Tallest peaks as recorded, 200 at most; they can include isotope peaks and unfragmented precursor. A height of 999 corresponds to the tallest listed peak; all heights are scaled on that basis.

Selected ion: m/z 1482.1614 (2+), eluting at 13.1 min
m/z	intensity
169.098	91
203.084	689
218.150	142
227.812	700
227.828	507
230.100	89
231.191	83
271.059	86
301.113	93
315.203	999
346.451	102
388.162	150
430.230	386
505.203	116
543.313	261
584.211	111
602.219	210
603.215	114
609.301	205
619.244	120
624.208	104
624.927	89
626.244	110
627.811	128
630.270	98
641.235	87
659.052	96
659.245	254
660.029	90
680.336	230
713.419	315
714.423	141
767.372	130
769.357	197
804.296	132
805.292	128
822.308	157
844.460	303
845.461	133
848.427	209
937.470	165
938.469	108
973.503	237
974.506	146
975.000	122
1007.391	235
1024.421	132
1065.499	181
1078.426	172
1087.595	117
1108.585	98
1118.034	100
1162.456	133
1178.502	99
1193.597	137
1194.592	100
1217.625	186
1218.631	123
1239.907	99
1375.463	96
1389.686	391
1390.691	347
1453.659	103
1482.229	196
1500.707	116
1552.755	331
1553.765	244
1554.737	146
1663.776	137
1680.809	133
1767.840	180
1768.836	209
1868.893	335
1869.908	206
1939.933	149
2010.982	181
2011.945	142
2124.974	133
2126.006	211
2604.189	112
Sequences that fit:
#1 NGEGNFGYNAATSQYGDMLEMGILDPAK, almost certain
PTMs: none
Elemental formula: C127H191N33O45S2
Error: -1.0 ppm
Backbone bonds with an ion: 18 of 27
Neutral mass: 2962.308 Da
Residues whose order the peaks leave open: N1-E3, G4-F6, G7-Y8, G16-D17, M18-L19, G22-I23, A27-K28
Assignments: y3 at 315.203, y13 at 1389.686, y4 at 430.230, y13 isotope at 1390.691, y17 at 1868.893, y14 at 1552.755, y7 at 713.419, y8 at 844.460, y5 at 543.313, b7-NH3 at 659.245, y14 isotope at 1553.765, y9 at 973.503, b10-NH3 at 1007.391, b6-NH3 at 602.219, y16 isotope at 1768.836, y17 isotope at 1869.908, y11 at 1217.625, y19 at 2010.982, y16 at 1767.840, b11-NH3 at 1078.426, b8-NH3 at 822.308, y18 at 1939.933, y9 isotope at 974.506, y2 at 218.150, y7 isotope at 714.423, y15-NH3 at 1663.776, y8 isotope at 845.461, y20 at 2124.974, y15 at 1680.809, b10 at 1024.421, y11 isotope at 1218.631, b6 at 619.244, b12-H2O at 1178.502, b3 at 301.113, internal PA at 169.098

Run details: Protease: trypsin. Mass spectrometer used: Orbitrap Exploris 240.